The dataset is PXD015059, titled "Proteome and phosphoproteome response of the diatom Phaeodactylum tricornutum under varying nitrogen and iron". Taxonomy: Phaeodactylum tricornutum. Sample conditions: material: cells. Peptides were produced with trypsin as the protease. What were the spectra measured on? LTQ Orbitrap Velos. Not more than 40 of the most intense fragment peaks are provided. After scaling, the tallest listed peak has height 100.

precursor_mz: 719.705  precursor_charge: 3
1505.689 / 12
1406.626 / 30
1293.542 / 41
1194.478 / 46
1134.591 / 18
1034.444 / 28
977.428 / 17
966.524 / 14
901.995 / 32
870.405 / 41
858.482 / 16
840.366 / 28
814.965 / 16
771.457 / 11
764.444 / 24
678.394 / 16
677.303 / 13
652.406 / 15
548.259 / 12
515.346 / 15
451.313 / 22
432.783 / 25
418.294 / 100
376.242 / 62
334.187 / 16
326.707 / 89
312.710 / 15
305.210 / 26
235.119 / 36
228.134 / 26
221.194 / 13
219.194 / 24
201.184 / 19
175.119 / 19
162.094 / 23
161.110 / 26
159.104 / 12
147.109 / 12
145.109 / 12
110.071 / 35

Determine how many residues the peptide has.
It has 16 residues.

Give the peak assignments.
m/z 175.119: y1
m/z 548.259: y5
m/z 677.303: y6
m/z 840.366: y7
m/z 977.428: y8
m/z 1034.444: y9
m/z 1194.478: y10
m/z 1293.542: y11
m/z 1406.626: y12
m/z 1505.689: y13
m/z 870.405: y15^2
m/z 418.294: b1
m/z 515.346: b2
m/z 652.406: b3
m/z 326.707: b3^2
m/z 376.242: b4^2
m/z 432.783: b5^2
m/z 235.119: internal PH
m/z 334.187: internal PHV
m/z 110.071: Imm-H
m/z 305.210: intact tag

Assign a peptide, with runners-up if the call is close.
(+304.21)-IPHVIVC(+57.02)GHYEC(+57.02)GGVR (confidence 0.99)

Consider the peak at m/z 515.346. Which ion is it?
The signal at m/z 515.346 is annotated b2: the first 2 residues (IP), charge 1+.

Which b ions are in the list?
b1, b2, b3, b4 and b5.